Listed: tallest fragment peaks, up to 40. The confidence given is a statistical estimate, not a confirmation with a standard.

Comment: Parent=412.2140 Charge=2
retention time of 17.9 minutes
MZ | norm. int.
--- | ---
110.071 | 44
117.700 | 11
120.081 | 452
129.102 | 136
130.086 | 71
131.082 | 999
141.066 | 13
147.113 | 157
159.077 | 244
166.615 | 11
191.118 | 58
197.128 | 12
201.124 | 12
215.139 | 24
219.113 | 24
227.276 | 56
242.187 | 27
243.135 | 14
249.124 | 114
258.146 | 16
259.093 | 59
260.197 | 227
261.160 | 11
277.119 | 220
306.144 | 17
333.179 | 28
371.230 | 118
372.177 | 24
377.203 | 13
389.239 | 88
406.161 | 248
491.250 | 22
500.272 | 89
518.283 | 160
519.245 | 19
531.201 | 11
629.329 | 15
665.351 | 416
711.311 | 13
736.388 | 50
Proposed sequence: SAFEELK (near certain)
Mods: none
Molecular formula: C37H58N8O13
Precursor mass error: +1.4 ppm
Explained intensity: 94%
Precursor neutral mass: 822.413 Da
Cleavage: one end was not made by the enzyme
What each peak is: y1 147.113 | y2 260.197 | y3 389.239 | y4 518.283 | y5 665.351 | y5(2+) 333.179 | y6 736.388 | b2 159.077 | b3 306.144 | y1-H2O 129.102 | y1-NH3 130.086 | y2-H2O 242.187 | y3-H2O 371.230 | y4-H2O 500.272 | b2-H2O 141.066 | a2 131.082 | AF-CO internal 191.118 | EL-CO internal 215.139 | AF internal 219.113 | EL internal 243.135 | FE-CO internal 249.124 | EE internal 259.093 | FE internal 277.119 | EEL internal 372.177 | FEE internal 406.161 | FEEL internal 519.245 | imm. F 120.081

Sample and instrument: The sample was digested using trypsin. Fragment ions were generated by HCD.